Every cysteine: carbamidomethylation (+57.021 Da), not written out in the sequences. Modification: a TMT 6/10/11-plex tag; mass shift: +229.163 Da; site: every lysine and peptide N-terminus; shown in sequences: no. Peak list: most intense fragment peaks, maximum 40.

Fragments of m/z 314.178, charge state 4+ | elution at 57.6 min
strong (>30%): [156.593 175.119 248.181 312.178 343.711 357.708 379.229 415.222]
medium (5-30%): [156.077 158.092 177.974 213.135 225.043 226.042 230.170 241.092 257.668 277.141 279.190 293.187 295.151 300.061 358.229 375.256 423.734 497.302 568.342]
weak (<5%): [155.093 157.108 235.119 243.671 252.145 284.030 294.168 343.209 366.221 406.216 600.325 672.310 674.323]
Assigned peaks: y2^2 (156.59); y1-18 (157.11); y1-17 (158.09); y1 (175.12); y3^2 (213.14); intact tag (230.17); b2^2 (257.67); b3^2 (293.19); y2-18 (294.17); y2-17 (295.15); y2 (312.18); b4^2 (357.71); b1 (358.23); b5-18^2 (406.22); b5^2 (415.22); b2-17 (497.30); b3-17 (568.34)
Shortlist:
1. QRAEDIHR: secure
Modified residues: only the fixed ones | Molecular formula: C49[13C]4H89N18[15N]O16 | Theoretical neutral mass: 1252.6839 Da | Share of listed intensity explained: 64% | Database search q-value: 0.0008 | Source protein: Lipopolysaccharide-responsive and beige-like anchor protein (LRBA, P50851) | Residues: 1906-1913 | Taxon: Homo sapiens | Neutral mass: 1252.683 Da | Residues the ladder does not order: none

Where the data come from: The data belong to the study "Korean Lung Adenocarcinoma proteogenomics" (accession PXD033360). Sample: Homo sapiens. Experimental condition: material: lung tissue; clinical group: never-smoker lung adenocarcinoma without EGFR or ALK alteration; extract: tryptic peptides, high-pH reversed-phase fraction, global proteome; fraction: 12. Cleavage enzyme: trypsin. Mass spectrometer Q Exactive, fragmentation HCD.